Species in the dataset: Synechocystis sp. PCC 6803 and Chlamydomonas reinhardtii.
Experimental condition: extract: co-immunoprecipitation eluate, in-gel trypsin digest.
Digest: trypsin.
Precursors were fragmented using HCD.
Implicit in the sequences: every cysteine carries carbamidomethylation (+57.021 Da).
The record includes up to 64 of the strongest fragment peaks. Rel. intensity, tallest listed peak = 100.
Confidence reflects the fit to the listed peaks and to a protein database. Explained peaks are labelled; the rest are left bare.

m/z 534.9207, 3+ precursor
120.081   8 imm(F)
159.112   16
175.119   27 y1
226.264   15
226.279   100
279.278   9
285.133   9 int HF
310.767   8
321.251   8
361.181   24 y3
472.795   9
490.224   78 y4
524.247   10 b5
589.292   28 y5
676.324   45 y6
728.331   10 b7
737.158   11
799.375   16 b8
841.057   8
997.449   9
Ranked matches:
- N(deam)GTLHFGAQSVEADR, 95%
Calculated monoisotopic mass: 1601.7434 Da | Mass error: -1.9 ppm | Matched intensity: 57% | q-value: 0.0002 | Protein match: Eukaryotic translation initiation factor 3 subunit A (CHLRE_13g564250v5, A0A2K3CZ51) | Measured neutral mass: 1601.740 Da